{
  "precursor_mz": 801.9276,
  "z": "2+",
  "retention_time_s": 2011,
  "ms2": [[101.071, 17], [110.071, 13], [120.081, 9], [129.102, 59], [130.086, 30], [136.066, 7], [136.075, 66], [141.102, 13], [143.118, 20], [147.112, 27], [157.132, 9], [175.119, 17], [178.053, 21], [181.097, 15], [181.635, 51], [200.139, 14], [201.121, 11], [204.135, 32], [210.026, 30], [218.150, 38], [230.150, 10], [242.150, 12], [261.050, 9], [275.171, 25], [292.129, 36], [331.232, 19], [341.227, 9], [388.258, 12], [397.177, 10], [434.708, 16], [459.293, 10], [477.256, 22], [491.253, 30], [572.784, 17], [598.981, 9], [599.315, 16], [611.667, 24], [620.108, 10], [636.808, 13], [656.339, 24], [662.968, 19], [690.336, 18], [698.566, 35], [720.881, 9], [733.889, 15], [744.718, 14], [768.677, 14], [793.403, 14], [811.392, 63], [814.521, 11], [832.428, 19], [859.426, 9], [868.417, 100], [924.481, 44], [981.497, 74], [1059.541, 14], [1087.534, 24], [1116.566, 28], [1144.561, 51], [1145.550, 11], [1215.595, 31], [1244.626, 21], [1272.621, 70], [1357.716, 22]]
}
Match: LAREEPD[+57.0215]IYQIAK
Estimated confidence: 0.30
Also possible: LARE[+57.0215]EPDIYQIAK - 0.20; LAREE[+57.0215]PDIYQIAK - 0.15; [+57.0215]-LAREEPDIYQIAK - 0.05
Positional isomers that this scan does not fully resolve.
Precursor neutral mass: 1601.841 Da
Explained peaks (first sequence): {"868.42": "b7", "981.50": "b8", "1272.62": "b10", "136.08": "Y immonium", "129.10": "y1-H2O", "1144.56": "b9", "218.15": "y2", "292.13": "int(YQ)", "491.25": "b8++", "130.09": "y1-NH3", "1116.57": "y9-NH3", "147.11": "y1", "1244.63": "y10-H2O", "331.23": "y3", "572.78": "b9++", "101.07": "Q immonium", "434.71": "b7++", "599.32": "b5", "200.14": "y2-H2O", "793.40": "parent-NH3++", "636.81": "b10++", "242.15": "int(QI)", "201.12": "y2-NH3", "459.29": "y4", "157.13": "a2", "341.23": "b3"}

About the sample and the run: The sample is from Mus musculus. Conditions of this sample: material: keratinocytes; genotype: Cre-inducible TurboID-MAP3K1 transgenic. Proteolytic enzyme: trypsin. MS instrument: Orbitrap Eclipse | fragmentation: HCD.